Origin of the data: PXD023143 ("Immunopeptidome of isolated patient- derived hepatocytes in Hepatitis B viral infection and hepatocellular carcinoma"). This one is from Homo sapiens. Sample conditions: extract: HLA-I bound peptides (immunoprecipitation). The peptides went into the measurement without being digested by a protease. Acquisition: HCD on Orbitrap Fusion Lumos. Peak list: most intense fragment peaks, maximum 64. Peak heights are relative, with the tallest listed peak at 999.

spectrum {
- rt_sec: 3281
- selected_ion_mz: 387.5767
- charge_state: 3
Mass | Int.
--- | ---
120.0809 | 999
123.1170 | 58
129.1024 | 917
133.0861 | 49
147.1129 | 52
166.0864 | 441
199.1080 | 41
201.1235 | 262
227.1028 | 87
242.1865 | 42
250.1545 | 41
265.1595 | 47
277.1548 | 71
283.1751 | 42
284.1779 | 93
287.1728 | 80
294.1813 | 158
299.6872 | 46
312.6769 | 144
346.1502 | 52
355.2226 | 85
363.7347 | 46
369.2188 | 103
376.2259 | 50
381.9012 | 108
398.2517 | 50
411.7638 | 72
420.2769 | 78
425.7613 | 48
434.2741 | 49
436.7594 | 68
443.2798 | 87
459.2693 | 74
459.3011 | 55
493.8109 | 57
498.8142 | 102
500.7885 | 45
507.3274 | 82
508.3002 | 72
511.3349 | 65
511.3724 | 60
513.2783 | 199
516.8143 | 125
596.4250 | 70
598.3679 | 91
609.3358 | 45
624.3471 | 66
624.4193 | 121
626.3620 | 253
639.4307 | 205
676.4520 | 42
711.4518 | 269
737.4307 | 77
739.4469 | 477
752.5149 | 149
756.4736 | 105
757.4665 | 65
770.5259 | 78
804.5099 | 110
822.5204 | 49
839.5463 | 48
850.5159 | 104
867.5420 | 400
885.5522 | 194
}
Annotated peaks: 166.09 (y(1) +F) | 294.18 (y(2) +K) | 676.45 (y(5) +RLL) | 804.51 (y(6) +Q) | 459.30 (y(7)²⁺ +L) | 516.81 (y(8)²⁺ +D) | 867.54 (b(7)) | 434.27 (b(7)²⁺) | 277.15 (y(2)-NH3) | 508.30 (y(8)-NH3²⁺) | 227.10 (b(2)-NH3) | 624.35 (b(5)-NH3) | 312.68 (b(5)-NH3²⁺) | 737.43 (b(6)-NH3) | 369.22 (b(6)-NH3²⁺) | 850.52 (b(7)-NH3) | 425.76 (b(7)-NH3²⁺) | 839.55 (a(7)) | 381.90 (precursor-NH3³⁺) | 398.25 (LQR internal) | 511.33 (LQRL internal) | 511.37 (RLLK internal) | 513.28 (DLQR internal) | 120.08 (immonium F)
Suggested sequence: KDLQRLLKF
ID confidence: 0.99
Not ruled out: none close
Modifications: none
Molecular formula: C54H93N15O13
Calculated monoisotopic mass: 1159.7077 Da
Explained intensity: 43%
Bonds covered: 6 of 8
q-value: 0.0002
Protein: Inositol polyphosphate 5-phosphatase OCRL (OCRL, Q01968)
Residues: 442-450
Measured neutral mass: 1159.708 Da